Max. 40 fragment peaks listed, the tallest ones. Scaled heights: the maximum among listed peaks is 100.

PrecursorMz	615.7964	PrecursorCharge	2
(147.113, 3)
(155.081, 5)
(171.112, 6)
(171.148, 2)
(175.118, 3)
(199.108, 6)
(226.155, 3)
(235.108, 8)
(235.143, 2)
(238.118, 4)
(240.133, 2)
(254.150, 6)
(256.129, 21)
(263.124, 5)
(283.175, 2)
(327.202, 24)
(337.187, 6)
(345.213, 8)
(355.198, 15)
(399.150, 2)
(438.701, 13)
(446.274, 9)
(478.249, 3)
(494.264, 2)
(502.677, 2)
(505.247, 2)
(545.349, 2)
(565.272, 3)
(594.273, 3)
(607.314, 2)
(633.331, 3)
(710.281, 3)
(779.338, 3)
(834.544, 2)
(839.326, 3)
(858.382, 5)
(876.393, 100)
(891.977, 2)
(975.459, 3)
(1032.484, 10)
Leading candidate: TPGVPGDETTEK
How sure: 99%
Precursor error: +0.6 ppm | Intensity explained: 77% | Backbone bonds with an ion: 7 of 11 | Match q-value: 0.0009 | Precursor neutral mass: 1229.578 Da | Order not fixed by the main ion series: G6-E8, T9-E11
Identified fragments: 147.11: y(1)+ | 478.25: y(4)+ | 779.34: y(7)+ | 876.39: y(8)+ | 438.70: y(8)++ | 975.46: y(9)+ | 1032.48: y(10)+ | 565.27: y(11)++ | 199.11: b(2)+ | 256.13: b(3)+ | 355.20: b(4)+ | 858.38: y(8)-H2O+ | 238.12: b(3)-H2O+ | 337.19: b(4)-H2O+ | 171.11: a(2)+ | 327.20: a(4)+ | 155.08: internal PG | 254.15: internal PGV | 399.15: internal PGDE

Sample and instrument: Species sampled: Arabidopsis thaliana. Experimental condition: strain: PSB-D cell culture; material: cell suspension culture cells. The peptides come from proteins digested with trypsin. Tandem mass spectra were obtained on Q Exactive.